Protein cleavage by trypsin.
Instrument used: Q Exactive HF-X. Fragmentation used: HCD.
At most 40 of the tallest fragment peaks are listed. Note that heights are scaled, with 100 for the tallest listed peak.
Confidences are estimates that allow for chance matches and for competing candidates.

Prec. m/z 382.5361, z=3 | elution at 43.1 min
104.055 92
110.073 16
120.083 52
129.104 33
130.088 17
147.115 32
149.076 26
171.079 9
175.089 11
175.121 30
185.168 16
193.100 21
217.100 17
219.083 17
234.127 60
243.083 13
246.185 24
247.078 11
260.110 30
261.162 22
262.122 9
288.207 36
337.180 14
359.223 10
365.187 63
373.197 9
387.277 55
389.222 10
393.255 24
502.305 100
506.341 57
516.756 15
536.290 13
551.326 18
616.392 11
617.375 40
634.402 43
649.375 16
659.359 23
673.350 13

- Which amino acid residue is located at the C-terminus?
  Lysine, written K.

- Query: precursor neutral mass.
  It comes to 1144.586 Da, via (m/z − 1.00728) × 3.

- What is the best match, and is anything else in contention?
  1) IDMLHFQNK [secure, 99%]

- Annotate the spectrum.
  y1 +K (147.115) | y2 +N (261.162) | y3 +Q (389.222) | y4 +F (536.290) | y5 +H (673.350) | y5++ (337.180) | y8++ +DML (516.756) | y1-H2O (129.104) | y1-NH3 (130.088) | immonium M (104.055) | immonium H (110.073) | immonium F (120.083)

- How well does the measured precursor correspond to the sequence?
  The computed m/z is 382.5306; the error is therefore +14.4 ppm.

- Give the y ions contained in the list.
  y1, y2, y3, y4, y5 and y8.

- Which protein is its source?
  DNA repair protein RecN (recN, A0A2X0RGG1, Brochothrix thermosphacta), residues 190 to 198.